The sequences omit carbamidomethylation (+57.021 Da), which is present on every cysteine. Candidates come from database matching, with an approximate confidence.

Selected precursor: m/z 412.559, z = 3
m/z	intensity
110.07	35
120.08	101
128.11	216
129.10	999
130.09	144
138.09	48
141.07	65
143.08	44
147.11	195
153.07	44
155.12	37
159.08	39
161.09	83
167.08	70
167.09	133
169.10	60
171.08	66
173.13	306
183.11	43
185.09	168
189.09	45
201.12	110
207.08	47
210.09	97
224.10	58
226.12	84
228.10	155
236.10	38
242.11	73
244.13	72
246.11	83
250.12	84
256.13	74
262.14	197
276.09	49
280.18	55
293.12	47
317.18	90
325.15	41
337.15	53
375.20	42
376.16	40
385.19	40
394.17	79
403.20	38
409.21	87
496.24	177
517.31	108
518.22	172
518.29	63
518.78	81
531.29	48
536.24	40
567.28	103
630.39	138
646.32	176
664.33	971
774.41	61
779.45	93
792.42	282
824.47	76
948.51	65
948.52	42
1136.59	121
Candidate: VTSGVKPASFDK, confident, 99%
Elemental formula: C55H90N14O18 | Theoretical neutral mass: 1234.6558 Da | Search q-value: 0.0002
Fragment matches:
y1-H2O: 129.10
y6: 664.33
a2: 173.13
y7: 792.42
y2: 262.14
y1: 147.11
y4: 496.24
y6-H2O: 646.32
PASFD internal: 518.22
TSG-H2O internal: 228.10
y1-NH3: 130.09
y11: 1136.59
b2: 201.12
y5: 567.28
imm. F: 120.08
y3: 409.21
TSG internal: 246.11
TS-CO internal: 161.09
PAS internal: 256.13
y2-H2O: 244.13
TS-H2O internal: 171.08
AS-H2O internal: 141.07
y7-H2O: 774.41
PA internal: 169.10
TS internal: 189.09
b2-H2O: 183.11
y9: 948.52
AS internal: 159.08
PASF internal: 403.20

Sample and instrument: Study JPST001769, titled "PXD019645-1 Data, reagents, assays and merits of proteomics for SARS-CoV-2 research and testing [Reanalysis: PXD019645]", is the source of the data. The proteins underwent trypsin digestion. Spectrometer: Orbitrap Fusion Lumos.